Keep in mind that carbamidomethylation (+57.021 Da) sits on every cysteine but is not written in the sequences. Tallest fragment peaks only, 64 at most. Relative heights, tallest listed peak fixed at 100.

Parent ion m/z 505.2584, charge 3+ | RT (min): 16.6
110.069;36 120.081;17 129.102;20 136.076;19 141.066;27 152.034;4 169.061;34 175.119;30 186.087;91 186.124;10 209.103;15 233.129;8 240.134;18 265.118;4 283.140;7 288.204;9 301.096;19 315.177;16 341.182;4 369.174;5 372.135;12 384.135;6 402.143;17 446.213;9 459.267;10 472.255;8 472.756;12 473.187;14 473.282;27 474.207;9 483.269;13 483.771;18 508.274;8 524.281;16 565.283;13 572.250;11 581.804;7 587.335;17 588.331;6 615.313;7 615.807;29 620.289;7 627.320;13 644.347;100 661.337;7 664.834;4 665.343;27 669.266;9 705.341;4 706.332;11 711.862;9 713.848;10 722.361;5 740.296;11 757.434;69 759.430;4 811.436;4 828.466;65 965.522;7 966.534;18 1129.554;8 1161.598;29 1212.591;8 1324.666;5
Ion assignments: 110.069 Imm-H | 169.061 b(2)-NH3 | 175.119 y(1) | 186.087 b(2) | 209.103 internal-HA | 288.204 y(2) | 301.096 internal-M(+31.99)H | 369.174 b(4)-NH3 | 372.135 internal-M(+31.99)HA | 384.135 internal-TM(+31.99)H-H2O | 402.143 internal-TM(+31.99)H | 473.282 y(4) | 483.269 y(9)++ | 587.335 y(5) | 615.313 y(11)++ | 627.320 y(6)-NH3 | 644.347 y(6) | 664.834 y(12)++ | 669.266 b(6)-NH3 | 740.296 b(7)-NH3 | 757.434 y(7) | 811.436 y(8)-NH3 | 828.466 y(8) | 965.522 y(9) | 1212.591 y(11)-NH3
Peptide call: ANVTM(+31.99)HALGNGQLR (0.85); alternatively another sequence or form (0.15)
Mass error: +4.4 ppm
Backbone bonds with an ion: 10 of 13
From protein: K Homology domain-containing protein (SMACR_06322, A0A8S9A2Y0)
Observed mass: 1512.753 Da
Residues the ladder does not order: A1-N2, T4-M5, G11-Q12

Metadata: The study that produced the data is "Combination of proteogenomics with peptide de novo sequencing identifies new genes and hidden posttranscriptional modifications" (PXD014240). The sample comes from Sordaria macrospora. Sample details: strain: R19027 (wild type); genotype: wild type; genome: PRJNA391581; material: mycelium; time: 7 days; medium: BMM liquid medium; method: trypsin digestion, pH 8. Peptides were produced with trypsin as the protease.